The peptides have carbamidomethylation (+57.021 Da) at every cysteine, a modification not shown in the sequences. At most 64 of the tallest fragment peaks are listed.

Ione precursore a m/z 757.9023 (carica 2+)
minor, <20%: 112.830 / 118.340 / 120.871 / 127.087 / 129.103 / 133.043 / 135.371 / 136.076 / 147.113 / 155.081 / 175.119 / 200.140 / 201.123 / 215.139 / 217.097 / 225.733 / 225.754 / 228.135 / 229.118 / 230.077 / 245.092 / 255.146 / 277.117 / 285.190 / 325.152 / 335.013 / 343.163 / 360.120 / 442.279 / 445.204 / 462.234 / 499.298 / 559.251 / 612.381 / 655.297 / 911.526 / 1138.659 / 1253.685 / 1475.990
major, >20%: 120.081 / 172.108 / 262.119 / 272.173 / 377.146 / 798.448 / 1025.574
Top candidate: FNDLNIGEIGGIPR - very high, 99%
Backbone bonds with an ion: 10 of 13
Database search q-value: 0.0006
What each peak is:
imm. F 120.08
y1+ 175.12
LN-CO internal 200.14
DL-CO internal 201.12
LN internal 228.14
DL internal 229.12
ND internal 230.08
b2-NH3+ 245.09
y2-NH3+ 255.15
b2+ 262.12
y2+ 272.17
NDL internal 343.16
b3-NH3+ 360.12
b3+ 377.15
y4+ 442.28
y5+ 499.30
y6+ 612.38
y8+ 798.45
y9+ 911.53
y10+ 1025.57
y11+ 1138.66
y12+ 1253.69

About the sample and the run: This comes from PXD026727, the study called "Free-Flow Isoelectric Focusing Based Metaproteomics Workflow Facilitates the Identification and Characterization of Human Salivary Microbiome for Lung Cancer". Proteins were digested with trypsin. MS/MS on Q Exactive Plus, fragmentation by HCD.